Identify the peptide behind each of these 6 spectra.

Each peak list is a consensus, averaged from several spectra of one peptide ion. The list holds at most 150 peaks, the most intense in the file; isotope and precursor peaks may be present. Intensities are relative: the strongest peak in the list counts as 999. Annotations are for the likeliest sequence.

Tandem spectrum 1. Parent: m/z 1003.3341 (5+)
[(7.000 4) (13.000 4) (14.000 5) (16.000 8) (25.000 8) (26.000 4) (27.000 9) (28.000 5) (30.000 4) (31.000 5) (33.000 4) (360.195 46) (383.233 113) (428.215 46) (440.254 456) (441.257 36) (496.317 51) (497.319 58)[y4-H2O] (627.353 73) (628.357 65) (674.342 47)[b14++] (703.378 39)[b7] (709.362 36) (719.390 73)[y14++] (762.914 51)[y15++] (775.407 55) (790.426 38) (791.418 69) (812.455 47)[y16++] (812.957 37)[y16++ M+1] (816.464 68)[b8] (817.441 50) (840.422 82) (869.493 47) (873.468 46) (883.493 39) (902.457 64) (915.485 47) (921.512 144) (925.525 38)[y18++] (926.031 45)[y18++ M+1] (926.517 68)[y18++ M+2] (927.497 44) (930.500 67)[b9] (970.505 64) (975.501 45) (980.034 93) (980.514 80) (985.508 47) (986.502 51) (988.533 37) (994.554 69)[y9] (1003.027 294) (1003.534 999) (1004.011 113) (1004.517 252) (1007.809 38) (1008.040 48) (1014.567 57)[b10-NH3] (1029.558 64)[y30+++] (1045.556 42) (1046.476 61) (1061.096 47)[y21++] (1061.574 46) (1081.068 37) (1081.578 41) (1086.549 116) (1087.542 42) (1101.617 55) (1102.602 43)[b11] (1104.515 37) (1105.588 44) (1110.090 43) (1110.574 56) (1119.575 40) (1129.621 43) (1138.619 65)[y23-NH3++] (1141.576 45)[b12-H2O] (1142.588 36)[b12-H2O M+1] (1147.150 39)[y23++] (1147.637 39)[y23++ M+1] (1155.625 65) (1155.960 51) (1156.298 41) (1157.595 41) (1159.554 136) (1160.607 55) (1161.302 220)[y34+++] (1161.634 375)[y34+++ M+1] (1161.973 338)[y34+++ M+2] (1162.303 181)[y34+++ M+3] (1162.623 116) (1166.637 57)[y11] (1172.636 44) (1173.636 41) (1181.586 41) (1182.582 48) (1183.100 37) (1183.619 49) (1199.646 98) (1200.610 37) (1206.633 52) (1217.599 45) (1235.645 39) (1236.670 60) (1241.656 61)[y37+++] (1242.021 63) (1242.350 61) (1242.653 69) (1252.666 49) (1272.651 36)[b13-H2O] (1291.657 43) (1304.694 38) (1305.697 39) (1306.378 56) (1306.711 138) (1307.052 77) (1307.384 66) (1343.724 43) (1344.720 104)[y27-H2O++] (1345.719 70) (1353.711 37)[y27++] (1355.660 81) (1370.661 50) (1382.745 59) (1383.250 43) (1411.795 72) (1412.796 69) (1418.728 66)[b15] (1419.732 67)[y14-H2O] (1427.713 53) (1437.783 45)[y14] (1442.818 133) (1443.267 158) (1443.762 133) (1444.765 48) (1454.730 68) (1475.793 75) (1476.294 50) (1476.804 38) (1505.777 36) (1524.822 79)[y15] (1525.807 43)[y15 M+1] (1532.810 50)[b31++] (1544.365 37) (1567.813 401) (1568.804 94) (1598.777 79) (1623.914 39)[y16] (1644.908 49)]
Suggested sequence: GAADKLFINTAGMGAIPANIHWGAQTLTAGDVLLVSGTLGDHGATILNLR (prob. 90%)
Elemental formula: C222H359N63O67S
Calculated monoisotopic mass: 5011.6342 Da

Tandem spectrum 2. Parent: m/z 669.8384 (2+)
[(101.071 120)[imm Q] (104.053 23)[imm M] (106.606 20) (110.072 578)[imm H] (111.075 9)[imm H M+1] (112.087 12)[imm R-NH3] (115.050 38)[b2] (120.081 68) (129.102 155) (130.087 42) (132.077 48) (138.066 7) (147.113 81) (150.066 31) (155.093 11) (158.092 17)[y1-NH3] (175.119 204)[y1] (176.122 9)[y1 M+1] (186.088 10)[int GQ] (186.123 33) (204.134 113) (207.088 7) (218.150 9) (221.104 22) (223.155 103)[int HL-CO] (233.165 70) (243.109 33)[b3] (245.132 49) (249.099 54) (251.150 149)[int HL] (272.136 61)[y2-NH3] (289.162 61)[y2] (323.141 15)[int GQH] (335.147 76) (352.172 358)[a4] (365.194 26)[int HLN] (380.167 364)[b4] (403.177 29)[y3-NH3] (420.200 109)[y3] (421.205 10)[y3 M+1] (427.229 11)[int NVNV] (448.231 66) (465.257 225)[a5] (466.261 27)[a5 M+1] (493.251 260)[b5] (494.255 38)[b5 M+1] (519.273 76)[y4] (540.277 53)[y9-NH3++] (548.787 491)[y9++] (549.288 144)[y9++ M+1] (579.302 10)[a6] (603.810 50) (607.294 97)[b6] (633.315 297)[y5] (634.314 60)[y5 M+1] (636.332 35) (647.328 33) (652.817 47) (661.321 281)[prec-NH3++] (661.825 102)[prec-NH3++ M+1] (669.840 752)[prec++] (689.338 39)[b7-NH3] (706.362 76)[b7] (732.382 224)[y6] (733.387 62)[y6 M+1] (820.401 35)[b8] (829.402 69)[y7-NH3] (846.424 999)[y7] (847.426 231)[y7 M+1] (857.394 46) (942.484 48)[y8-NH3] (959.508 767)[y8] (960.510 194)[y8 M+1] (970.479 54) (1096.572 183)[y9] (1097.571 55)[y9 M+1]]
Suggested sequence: GGQHLNVNVMNR (prob. 99%)
Elemental formula: C54H91N21O17S
Calculated monoisotopic mass: 1337.6623 Da

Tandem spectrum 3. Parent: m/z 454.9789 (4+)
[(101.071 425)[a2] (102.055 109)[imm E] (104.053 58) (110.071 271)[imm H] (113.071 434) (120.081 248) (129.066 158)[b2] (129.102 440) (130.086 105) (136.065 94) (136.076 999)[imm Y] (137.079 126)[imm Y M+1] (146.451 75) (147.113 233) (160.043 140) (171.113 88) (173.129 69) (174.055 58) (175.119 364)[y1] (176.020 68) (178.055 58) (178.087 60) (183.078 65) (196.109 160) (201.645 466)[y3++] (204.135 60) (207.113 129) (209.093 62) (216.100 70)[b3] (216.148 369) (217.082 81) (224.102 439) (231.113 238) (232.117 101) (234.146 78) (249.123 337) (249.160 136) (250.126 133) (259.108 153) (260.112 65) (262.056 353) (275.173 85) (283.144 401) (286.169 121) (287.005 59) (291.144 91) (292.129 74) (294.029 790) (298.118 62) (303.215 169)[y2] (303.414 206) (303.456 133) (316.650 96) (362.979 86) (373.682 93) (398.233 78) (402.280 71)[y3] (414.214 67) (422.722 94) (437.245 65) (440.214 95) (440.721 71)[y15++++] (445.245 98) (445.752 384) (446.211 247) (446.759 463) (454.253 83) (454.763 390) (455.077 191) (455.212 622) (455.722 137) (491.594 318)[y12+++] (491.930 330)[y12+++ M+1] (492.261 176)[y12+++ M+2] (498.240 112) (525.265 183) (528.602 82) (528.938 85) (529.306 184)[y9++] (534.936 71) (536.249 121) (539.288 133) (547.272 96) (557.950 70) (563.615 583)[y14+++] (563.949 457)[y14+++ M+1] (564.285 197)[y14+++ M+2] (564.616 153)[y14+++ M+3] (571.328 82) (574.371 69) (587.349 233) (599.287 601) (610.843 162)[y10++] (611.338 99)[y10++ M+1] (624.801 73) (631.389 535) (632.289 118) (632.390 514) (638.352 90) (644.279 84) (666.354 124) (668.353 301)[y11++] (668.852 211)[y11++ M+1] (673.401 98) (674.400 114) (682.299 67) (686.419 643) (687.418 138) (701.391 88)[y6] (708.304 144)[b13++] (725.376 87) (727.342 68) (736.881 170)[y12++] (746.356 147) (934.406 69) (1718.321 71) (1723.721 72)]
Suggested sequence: GASEHDYSLRPSDVKR (prob. 99%)
Elemental formula: C76H121N25O27
Calculated monoisotopic mass: 1815.8864 Da
From protein: High-affinity zinc uptake system protein ZnuA (znuA, P39172)

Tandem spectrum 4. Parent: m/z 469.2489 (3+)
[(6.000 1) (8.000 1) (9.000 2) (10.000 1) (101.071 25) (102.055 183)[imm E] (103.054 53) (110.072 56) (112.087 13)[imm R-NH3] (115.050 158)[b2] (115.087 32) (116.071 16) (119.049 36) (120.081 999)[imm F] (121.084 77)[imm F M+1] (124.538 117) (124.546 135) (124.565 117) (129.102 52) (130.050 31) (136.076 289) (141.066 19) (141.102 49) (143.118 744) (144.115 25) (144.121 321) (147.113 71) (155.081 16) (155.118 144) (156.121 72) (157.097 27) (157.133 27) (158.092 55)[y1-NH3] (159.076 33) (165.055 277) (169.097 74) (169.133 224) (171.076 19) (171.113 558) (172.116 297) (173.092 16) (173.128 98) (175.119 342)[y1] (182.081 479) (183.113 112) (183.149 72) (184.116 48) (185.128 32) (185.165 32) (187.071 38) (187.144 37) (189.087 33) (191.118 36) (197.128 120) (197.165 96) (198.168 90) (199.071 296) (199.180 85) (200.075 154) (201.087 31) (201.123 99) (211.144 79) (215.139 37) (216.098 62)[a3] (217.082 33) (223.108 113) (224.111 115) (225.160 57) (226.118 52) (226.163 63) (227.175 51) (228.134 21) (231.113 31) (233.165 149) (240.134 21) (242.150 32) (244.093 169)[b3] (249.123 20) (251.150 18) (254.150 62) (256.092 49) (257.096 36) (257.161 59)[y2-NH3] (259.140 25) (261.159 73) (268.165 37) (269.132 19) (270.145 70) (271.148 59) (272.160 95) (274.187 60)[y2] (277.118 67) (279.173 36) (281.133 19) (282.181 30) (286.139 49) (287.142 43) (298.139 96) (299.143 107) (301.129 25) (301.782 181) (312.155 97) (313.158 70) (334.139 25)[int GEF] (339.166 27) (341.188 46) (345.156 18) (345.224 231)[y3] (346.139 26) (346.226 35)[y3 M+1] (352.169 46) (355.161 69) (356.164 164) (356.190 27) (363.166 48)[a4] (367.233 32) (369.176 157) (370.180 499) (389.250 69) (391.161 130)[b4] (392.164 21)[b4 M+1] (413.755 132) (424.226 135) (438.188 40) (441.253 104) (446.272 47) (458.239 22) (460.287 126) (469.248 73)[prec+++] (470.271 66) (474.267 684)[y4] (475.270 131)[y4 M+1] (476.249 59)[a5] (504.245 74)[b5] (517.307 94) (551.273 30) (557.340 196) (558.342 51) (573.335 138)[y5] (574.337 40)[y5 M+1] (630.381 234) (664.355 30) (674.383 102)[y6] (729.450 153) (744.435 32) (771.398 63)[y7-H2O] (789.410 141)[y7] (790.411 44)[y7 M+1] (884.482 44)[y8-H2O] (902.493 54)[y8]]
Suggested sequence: GGEFIIDTVEAVR (prob. 99%)
Elemental formula: C62H100N16O21
Calculated monoisotopic mass: 1404.7249 Da
From protein: Protein-L-isoaspartate O-methyltransferase (pcm, P0A7A5)

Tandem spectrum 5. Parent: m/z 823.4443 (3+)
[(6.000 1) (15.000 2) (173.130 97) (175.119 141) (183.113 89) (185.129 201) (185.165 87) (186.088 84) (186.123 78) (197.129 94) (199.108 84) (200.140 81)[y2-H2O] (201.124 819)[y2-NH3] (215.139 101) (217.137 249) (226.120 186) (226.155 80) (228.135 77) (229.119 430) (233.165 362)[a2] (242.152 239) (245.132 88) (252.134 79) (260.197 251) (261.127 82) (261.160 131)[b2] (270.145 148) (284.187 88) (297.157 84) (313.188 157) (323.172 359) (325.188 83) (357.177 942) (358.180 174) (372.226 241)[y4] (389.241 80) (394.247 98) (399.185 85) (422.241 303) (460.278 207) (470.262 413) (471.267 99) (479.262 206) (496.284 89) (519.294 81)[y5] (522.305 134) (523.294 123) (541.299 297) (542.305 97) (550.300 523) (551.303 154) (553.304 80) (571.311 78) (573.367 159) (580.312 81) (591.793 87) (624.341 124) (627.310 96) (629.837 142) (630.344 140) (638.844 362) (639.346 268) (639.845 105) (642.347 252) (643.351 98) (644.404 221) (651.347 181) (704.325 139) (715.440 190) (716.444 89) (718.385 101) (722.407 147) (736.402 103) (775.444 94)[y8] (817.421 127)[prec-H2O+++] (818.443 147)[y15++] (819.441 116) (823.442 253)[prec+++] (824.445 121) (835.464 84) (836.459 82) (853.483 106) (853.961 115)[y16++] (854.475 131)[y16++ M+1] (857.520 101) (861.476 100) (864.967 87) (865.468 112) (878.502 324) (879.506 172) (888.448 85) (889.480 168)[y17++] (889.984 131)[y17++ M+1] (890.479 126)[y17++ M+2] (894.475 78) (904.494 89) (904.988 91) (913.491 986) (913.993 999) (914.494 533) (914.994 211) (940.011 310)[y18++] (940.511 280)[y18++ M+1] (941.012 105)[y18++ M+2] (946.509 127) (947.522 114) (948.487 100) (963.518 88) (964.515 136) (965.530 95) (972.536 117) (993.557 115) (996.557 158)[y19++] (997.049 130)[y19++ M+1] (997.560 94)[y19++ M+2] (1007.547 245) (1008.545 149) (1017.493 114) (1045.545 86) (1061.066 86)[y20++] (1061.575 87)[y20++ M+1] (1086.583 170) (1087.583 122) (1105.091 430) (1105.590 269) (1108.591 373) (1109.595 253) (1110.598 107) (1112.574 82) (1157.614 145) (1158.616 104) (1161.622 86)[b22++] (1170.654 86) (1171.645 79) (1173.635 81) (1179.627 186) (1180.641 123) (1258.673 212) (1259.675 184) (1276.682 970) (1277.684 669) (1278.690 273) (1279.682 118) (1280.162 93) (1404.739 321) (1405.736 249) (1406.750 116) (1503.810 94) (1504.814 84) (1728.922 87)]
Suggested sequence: FLSELTAAEGLERYLGAKFPGAK (prob. 99%)
Elemental formula: C114H178N28O33
Calculated monoisotopic mass: 2467.3111 Da
From protein: 2-oxoglutarate dehydrogenase E1 component (sucA, P0AFG3)

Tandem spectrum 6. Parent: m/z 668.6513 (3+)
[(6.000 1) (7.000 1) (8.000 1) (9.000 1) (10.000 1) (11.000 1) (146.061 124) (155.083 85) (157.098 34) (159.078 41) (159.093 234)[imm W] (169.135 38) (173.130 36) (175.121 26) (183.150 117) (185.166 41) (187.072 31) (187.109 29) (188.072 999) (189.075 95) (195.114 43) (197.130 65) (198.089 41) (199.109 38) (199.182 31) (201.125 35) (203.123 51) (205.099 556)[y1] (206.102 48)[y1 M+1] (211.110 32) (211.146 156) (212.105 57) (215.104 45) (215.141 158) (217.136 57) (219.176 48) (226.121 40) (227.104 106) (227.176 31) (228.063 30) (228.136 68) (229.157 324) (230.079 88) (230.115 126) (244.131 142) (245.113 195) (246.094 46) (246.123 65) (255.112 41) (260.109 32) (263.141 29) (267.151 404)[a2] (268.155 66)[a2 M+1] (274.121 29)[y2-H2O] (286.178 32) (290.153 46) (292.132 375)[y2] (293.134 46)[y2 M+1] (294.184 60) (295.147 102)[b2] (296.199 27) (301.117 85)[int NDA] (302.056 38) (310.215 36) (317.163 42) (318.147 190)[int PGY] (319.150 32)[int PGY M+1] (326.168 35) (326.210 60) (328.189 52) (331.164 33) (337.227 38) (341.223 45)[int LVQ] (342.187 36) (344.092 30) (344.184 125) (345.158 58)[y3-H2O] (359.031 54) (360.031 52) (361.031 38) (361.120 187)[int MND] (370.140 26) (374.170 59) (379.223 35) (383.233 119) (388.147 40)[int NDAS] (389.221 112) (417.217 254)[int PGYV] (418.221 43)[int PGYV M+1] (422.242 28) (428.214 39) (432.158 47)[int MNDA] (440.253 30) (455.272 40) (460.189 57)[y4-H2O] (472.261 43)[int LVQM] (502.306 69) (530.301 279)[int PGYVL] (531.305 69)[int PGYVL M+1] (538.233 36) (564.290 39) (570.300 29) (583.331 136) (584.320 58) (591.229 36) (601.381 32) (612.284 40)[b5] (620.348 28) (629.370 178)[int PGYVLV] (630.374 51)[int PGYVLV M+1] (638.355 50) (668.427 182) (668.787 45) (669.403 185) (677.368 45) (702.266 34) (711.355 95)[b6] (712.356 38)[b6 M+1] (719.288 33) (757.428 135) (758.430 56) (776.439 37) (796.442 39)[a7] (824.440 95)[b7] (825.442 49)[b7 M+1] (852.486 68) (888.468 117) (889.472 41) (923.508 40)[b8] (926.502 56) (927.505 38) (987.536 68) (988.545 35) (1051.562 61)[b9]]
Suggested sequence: FFPGYVLVQMVMNDASW (prob. 99%)
Elemental formula: C95H134N20O24S2
Calculated monoisotopic mass: 2002.9321 Da
From protein: Transcription termination/antitermination protein NusG (nusG, P0AFG0)

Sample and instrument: Species of origin: Escherichia coli. Fragmentation | HCD.